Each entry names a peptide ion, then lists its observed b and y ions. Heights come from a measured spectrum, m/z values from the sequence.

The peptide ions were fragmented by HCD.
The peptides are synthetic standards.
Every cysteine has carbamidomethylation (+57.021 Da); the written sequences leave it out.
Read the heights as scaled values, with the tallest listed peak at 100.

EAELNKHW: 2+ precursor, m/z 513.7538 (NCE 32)
201.087 → 37 b2
205.097 → 40 y1
292.651 → 4 y4++
330.130 → 19 b3
342.156 → 100 y2
349.193 → 20 y5++
411.709 → 14 b7++
413.714 → 18 y6++
443.214 → 3 b4
449.233 → 33 y7++
470.251 → 19 y3
584.294 → 47 y4
697.378 → 47 y5
822.410 → 10 b7
826.421 → 35 y6
897.458 → 8 y7

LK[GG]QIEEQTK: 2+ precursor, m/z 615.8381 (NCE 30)
147.113 → 6 y1
248.160 → 6 y2
356.229 → 19 b2
376.219 → 6 y3
484.288 → 17 b3
505.262 → 14 y4
559.296 → 47 y8++
597.372 → 9 b4
634.304 → 26 y5
747.388 → 29 y6
875.447 → 100 y7
1117.585 → 8 y8

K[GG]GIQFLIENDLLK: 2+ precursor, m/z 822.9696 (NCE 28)
147.113 → 23 y1
260.197 → 22 y2
300.167 → 27 b2
373.281 → 16 y3
413.251 → 100 b3
488.308 → 10 y4
541.309 → 51 b4
579.319 → 8 b9++
602.351 → 23 y5
616.848 → 3 y10++
636.833 → 16 b10++
688.378 → 55 b5
693.375 → 8 b11++
731.393 → 72 y6
801.462 → 53 b6
844.477 → 86 y7
914.546 → 45 b7
957.562 → 72 y8
1043.588 → 12 b8
1104.630 → 92 y9
1157.631 → 55 b9
1232.688 → 75 y10
1272.658 → 15 b10
1345.773 → 31 y11
1385.742 → 13 b11
1402.794 → 25 y12
1498.826 → 12 b12

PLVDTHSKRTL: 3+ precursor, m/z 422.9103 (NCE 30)
132.102 → 15 y1
211.144 → 24 b2
302.692 → 5 y5++
310.213 → 5 b3
332.177 → 4 b6++
371.222 → 27 y6++
389.251 → 6 y3
421.746 → 70 y7++
425.239 → 17 b4
479.259 → 35 y8++
517.346 → 12 y4
528.793 → 100 y9++
585.336 → 93 y10++
604.378 → 56 y5
741.437 → 10 y6
842.484 → 8 y7
957.511 → 14 y8

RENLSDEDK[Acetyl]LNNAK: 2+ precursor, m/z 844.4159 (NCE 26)
147.113 → 9 y1
218.150 → 11 y2
332.193 → 17 y3
446.236 → 47 y4
513.278 → 11 b4
565.260 → 13 b9++
678.823 → 12 b11++
715.337 → 54 b6
729.425 → 59 y6
735.845 → 12 b12++
771.363 → 100 b13++
959.406 → 74 b8
973.495 → 21 y8
1129.512 → 48 b9
1242.596 → 45 b10
1356.639 → 34 b11

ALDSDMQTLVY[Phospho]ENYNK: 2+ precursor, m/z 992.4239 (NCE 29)
147.113 → 6 y1
185.128 → 23 b2
261.156 → 24 y2
300.155 → 12 b3
424.219 → 10 y3
502.214 → 13 b5
538.262 → 26 y4
667.305 → 13 y5
910.334 → 100 y6
975.445 → 27 b9
1009.403 → 66 y7
1122.487 → 59 y8
1223.534 → 59 y9
1317.543 → 10 b11
1482.633 → 12 y11

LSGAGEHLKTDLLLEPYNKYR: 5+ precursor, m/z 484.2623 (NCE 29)
175.119 → 12 y1
201.123 → 16 b2
290.664 → 3 y4++
329.182 → 1 b4
338.182 → 9 y2
372.195 → 2 y5++
399.221 → 2 y9+++
420.722 → 100 y6++
436.915 → 2 y10+++
466.277 → 8 y3
475.258 → 3 y11+++
483.608 → 2 b14+++
485.243 → 9 y7++
497.769 → 5 b10++
541.785 → 30 y8++
551.638 → 4 y13+++
580.320 → 26 y4
589.333 → 6 y14+++
598.327 → 23 y9++
611.825 → 16 b12++
635.019 → 7 y15+++
652.305 → 4 b7
654.869 → 9 y10++
668.367 → 7 b13++
678.034 → 2 y16+++
697.041 → 19 y17+++
712.383 → 5 y11++
720.720 → 16 y18+++
739.727 → 12 y19+++
743.383 → 9 y5
762.906 → 4 y12++
826.954 → 2 y13++
840.436 → 38 y6
883.496 → 1 y14++
969.479 → 7 y7
1082.563 → 5 y8
1109.559 → 3 b11